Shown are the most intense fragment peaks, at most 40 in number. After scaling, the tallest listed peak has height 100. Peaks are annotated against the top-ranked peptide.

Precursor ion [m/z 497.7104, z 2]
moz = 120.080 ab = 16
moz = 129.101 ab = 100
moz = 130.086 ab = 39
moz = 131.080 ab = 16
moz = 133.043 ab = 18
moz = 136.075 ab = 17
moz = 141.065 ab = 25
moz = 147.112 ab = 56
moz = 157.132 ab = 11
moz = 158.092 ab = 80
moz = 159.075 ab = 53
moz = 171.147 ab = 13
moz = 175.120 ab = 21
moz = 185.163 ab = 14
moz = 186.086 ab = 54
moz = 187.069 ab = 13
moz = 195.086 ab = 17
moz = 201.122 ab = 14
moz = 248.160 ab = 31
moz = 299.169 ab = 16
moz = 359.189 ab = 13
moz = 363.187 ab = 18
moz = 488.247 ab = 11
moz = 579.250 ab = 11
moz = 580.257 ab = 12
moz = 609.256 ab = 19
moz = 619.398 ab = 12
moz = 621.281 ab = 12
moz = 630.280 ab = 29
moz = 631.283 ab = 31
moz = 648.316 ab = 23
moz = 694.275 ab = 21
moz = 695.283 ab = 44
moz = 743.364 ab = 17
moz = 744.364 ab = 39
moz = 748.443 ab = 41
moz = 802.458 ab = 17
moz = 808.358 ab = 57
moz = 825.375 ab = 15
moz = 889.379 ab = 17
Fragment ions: 147.112 y_1+, 363.187 y_3+, 648.316 y_6+, 808.358 y_7+, 187.069 b_2+, 129.101 y_1-H2O+, 130.086 y_1-NH3+, 631.283 y_6-NH3+, 159.075 a_2+, 133.043 Imm-C(cam)
Rank 1: DAC[+57.0215]DAVTDK (confidence 0.99)
Precursor error: -1.1 ppm
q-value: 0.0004
From protein: Piwi-like protein 1 (prg-1, P90786)
Protein positions: 674-682
Species: Caenorhabditis elegans
Neutral mass: 993.406 Da

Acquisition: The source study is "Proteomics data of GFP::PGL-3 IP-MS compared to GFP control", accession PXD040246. Source species: Caenorhabditis elegans. The sample: material: embryos; treatment: heat stress (26 °C); extract: GFP-Trap immunoprecipitation. The protein sample was treated with trypsin for digestion. Setup: Orbitrap Exploris 480, HCD.